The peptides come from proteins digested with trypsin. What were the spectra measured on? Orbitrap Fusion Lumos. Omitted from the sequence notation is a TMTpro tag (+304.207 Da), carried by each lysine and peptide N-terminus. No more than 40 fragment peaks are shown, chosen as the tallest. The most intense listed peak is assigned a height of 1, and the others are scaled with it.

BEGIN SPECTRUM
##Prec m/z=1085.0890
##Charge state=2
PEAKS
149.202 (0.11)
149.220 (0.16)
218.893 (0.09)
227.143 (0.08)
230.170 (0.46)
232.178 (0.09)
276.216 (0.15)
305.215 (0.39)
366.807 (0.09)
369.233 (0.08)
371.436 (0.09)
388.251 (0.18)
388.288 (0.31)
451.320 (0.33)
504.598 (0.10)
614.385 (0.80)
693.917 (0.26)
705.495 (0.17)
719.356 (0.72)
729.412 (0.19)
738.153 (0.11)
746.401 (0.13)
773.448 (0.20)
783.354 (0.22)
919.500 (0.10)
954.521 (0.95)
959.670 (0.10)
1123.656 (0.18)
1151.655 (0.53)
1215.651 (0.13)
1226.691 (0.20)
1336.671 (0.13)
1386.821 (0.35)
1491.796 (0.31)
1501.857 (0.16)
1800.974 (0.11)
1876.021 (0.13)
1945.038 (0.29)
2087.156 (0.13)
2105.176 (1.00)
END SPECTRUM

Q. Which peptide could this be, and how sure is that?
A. M[Oxidation]SEDKPQDYK [99%]

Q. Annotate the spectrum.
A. 305.215 -> tag ion, 451.320 -> y1, 614.385 -> y2, 693.917 -> y6²⁺, 719.356 -> b4-CH4SO, 729.412 -> y3, 773.448 -> internal DKPQ, 783.354 -> b4, 954.521 -> y5, 1151.655 -> b5-CH4SO, 1215.651 -> b5, 1386.821 -> y6, 1491.796 -> b8-CH4SO, 1501.857 -> y7